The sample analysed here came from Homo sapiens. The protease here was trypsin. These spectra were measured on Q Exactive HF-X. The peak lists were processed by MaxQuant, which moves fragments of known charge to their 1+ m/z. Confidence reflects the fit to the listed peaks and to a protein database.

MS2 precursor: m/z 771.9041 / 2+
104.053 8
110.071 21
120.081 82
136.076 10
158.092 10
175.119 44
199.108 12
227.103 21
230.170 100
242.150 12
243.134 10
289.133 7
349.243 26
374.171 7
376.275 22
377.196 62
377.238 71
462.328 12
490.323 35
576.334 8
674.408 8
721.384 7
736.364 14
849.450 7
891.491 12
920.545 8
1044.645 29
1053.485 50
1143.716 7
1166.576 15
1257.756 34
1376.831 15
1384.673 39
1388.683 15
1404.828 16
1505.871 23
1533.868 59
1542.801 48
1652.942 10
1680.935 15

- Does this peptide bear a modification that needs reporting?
  Yes, it carries a TMT 6/10/11-plex tag on the N-terminus.

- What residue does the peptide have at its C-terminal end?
  Arginine, R.

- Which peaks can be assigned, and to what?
  m/z 104.053: Imm-M
m/z 120.081: Imm-F
m/z 158.092: y1-NH3
m/z 175.119: y1
m/z 230.170: cleaved tag
m/z 289.133: y2-NH3
m/z 349.243: a1
m/z 377.196: y3
m/z 377.238: b1
m/z 462.328: a2
m/z 490.323: b2
m/z 674.408: b4
m/z 920.545: b6
m/z 1053.485: y9
m/z 1166.576: y10
m/z 1542.801: parent

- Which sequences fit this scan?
  [TMT6plex]-FLPSVFMDAMR [confident]

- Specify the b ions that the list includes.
  b1, b2, b4 and b6.

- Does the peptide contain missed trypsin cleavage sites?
  None were missed.